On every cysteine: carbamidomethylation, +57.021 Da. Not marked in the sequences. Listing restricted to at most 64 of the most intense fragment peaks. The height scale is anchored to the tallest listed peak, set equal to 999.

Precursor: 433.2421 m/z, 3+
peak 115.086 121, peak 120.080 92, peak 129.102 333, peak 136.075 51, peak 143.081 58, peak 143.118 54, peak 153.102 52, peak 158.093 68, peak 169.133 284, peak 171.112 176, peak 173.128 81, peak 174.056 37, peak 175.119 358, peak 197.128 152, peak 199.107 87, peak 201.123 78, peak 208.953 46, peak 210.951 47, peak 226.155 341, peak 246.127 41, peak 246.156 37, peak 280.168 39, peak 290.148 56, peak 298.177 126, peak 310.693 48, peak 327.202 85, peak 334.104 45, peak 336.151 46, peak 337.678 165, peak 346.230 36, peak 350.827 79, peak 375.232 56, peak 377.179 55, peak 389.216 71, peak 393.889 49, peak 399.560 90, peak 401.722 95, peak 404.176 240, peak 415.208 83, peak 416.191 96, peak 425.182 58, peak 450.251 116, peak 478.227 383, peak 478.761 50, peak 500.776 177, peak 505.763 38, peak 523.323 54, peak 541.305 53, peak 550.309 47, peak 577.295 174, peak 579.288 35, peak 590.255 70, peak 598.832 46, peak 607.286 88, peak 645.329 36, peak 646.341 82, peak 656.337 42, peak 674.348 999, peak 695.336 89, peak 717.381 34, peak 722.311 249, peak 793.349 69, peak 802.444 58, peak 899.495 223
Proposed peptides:
#1 TPVTPKPVTSDR [99%]
Matched intensity: 63% | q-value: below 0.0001 | Protein match: Probable conserved transmembrane protein (Rv3669, O69637) | Protein's organism: Mycobacterium tuberculosis | Precursor neutral mass: 1296.704 Da | Residues the ladder does not order: none
Peak labels: 158.093 (y1-NH3), 169.133 (PV-CO internal), 171.112 (a2), 173.128 (VT-CO internal), 175.119 (y1), 197.128 (PV internal), 199.107 (b2), 201.123 (VT internal), 226.155 (PK internal), 280.168 (b3-H2O), 290.148 (y2), 298.177 (b3), 327.202 (TPK internal), 337.678 (y6++), 377.179 (y3), 399.560 (y11+++), 401.722 (y7++), 450.251 (y8++), 478.227 (y4), 500.776 (y9++), 523.323 (PVTPK internal), 541.305 (y10-H2O++), 550.309 (y10++), 577.295 (y5), 598.832 (y11++), 656.337 (y6-H2O), 674.348 (y6), 802.444 (y7), 899.495 (y8)

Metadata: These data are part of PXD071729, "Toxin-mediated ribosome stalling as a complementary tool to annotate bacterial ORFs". Sample organism: Mycobacterium tuberculosis H37Rv. The proteins had been digested by trypsin. The mass spectrometer was Orbitrap Eclipse.